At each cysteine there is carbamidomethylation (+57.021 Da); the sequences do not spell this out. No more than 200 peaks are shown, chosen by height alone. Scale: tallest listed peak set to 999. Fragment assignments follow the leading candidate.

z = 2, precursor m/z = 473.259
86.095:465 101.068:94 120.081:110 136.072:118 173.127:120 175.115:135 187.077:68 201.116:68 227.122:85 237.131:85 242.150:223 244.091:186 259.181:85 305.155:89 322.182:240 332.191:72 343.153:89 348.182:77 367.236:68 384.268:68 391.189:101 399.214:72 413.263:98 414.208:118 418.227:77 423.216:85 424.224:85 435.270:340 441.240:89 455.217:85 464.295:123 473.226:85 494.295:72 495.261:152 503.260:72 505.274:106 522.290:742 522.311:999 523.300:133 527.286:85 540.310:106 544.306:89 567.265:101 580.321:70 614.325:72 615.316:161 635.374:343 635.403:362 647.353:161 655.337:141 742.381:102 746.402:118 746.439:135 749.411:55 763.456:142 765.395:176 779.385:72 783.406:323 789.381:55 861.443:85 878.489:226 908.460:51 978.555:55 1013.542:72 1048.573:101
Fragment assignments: 86.095 [immonium L/I], 120.081 [immonium F], 423.216 [y3], 424.224 [b3], 505.274 [b4-H2O], 522.290 [y4], 523.300 [b4], 635.374 [y5]
Candidate: FYLVFEK, fair, 80%; else something else, speculative, 20%
Precursor neutral mass: 944.503 Da

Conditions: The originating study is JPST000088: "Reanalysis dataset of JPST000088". Material from Homo sapiens was analysed. The proteins had been digested by trypsin. Instrument for these spectra: TripleTOF 5600.